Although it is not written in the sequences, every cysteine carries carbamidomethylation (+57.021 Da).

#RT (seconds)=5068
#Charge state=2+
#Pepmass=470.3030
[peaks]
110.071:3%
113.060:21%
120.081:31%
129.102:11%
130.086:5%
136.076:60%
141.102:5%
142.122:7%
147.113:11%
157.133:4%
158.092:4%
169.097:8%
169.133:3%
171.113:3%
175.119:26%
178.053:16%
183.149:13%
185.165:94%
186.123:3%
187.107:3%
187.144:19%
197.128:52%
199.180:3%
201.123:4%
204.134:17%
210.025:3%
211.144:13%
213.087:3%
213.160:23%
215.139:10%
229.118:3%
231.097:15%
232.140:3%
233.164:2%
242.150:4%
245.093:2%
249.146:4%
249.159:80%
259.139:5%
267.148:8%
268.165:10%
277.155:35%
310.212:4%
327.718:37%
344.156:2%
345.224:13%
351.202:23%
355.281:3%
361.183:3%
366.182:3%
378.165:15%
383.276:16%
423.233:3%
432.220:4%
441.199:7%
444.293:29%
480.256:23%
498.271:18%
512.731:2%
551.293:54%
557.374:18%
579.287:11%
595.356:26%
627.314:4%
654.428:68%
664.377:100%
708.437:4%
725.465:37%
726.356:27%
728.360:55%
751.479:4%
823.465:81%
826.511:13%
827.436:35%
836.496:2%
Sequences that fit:
- LTAPLVLGR [near certain]
Molecular formula: C43H78N12O11
Theoretical neutral mass: 938.5913 Da
Precursor error: +0.2 ppm
Matched intensity: 25%
Precursor neutral mass: 938.591 Da
Stretches of unproven order: none
Matched peaks:
m/z 158.092: y1-NH3
m/z 175.119: y1
m/z 187.144: a2
m/z 197.128: b2-H2O
m/z 215.139: b2
m/z 232.140: y2
m/z 268.165: b3-H2O
m/z 310.212: int(PLV)
m/z 327.718: y6++
m/z 345.224: y3
m/z 444.293: y4
m/z 557.374: y5
m/z 654.428: y6
m/z 708.437: y7-NH3
m/z 725.465: y7
m/z 826.511: y8

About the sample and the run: Proteolysis was carried out with trypsin. Instrument = Q Exactive HF.